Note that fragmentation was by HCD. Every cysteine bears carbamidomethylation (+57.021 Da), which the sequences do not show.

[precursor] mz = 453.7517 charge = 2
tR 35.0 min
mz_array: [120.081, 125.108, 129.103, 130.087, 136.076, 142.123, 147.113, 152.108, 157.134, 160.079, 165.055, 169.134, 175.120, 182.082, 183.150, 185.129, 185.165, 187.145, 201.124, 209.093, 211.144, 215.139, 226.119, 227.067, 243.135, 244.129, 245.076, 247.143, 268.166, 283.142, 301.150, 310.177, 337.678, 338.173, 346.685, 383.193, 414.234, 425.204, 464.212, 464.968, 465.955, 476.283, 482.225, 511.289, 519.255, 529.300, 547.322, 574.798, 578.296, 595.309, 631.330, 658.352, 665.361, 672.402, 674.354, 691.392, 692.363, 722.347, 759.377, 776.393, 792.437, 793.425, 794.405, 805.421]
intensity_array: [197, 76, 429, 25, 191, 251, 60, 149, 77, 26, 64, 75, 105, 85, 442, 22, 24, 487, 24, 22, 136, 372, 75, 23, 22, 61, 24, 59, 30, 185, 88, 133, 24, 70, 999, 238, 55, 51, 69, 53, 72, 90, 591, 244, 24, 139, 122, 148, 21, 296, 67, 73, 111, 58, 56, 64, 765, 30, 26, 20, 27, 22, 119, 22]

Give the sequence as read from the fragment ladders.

Since the precursor at m/z 453.7517 has charge 2+, its neutral mass is 905.489 Da.

y ions in order from the C-terminus, measured from water plus a proton (19.018):
y1 182.082: +163.064 = Y
y2 310.177: +128.095 = K
y3 425.204: +115.027 = D
y4 482.225: +57.021 = G
y5 595.309: +113.084 = L/I
y6 692.363: +97.054 = P
From the last y ion up to MH+: 214.13 = a gap that could be L/I + T

Putting the steps together: <gap 214.13>PLGDKY. This is not a full sequence. I and L are not distinguished.

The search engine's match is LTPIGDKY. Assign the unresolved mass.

The gap of 214.13 is LT, calculated 214.132.
Peptide mass: 905.486 Da (calculated).

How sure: 99%
Interpreted peaks: 136.076 imm(Y) | 182.082 y1 | 183.150 int. PI-28 | 187.145 a2 | 211.144 int. PI | 215.139 b2 | 244.129 int. DK | 268.166 int. PIG | 301.150 int. GDK | 310.177 y2 | 337.678 y6-18^2 | 338.173 y6-17^2 | 346.685 y6^2 | 383.193 int. PIGD | 414.234 int. IGDK | 425.204 y3 | 464.212 y4-18 | 482.225 y4 | 511.289 int. PIGDK | 595.309 y5 | 674.354 y6-18 | 692.363 y6